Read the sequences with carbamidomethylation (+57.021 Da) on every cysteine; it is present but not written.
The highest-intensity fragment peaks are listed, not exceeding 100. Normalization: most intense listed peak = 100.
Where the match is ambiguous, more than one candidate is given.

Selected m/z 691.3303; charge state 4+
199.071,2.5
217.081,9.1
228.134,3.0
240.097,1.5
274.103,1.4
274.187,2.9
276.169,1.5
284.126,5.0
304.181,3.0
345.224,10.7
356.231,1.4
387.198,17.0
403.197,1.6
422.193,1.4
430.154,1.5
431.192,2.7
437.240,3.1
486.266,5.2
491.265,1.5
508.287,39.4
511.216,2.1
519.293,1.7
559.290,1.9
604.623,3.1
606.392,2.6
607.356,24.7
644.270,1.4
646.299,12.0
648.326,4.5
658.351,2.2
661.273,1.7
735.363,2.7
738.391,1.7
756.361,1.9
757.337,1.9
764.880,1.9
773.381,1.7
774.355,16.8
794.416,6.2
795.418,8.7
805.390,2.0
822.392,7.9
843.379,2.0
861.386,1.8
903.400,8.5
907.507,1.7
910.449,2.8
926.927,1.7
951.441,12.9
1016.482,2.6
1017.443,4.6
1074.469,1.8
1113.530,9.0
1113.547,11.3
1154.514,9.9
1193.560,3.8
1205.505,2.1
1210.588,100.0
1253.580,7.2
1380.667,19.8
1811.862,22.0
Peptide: KVQYESSEPADFKVDEDGMVYAVR
Certainty: 0.99
Could also be: none
Modified residues: none; Mass error: +0.6 ppm; Matched intensity: 41%; Bonds covered: 16 of 23; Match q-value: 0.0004; Organism: Homo sapiens; Stretches of unproven order: K1-Q3, P9-D11, F12-K13, D15-E16, V23-R24
Fragment ions: y2 = 274.187, int. PAD = 284.126, y5²⁺ = 304.181, y3 = 345.224, b3 = 356.231, b7-NH3²⁺ = 403.197, int. PADF = 431.192, y4-NH3 = 491.265, y4 = 508.287, b4 = 519.293, int. PADFK = 559.290, y16³⁺ = 604.623, y5 = 607.356, b5 = 648.326, int. PADFKV = 658.351, b6 = 735.363, y6 = 738.391, y13-NH3²⁺ = 756.361, y13²⁺ = 764.880, y7 = 795.418, b7 = 822.392, y8 = 910.449, b16²⁺ = 926.927, b8 = 951.441, y10 = 1154.514, y11 = 1253.580, y16 = 1811.862

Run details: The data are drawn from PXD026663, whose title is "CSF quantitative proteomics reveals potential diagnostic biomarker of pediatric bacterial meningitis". The sample was sourced from Homo sapiens. Conditions of this sample: material: cerebrospinal fluid. Proteins were proteolysed with trypsin. Spectra from Q Exactive. Fragment m/z values are singly charged equivalents where a charge could be assigned, and as recorded otherwise.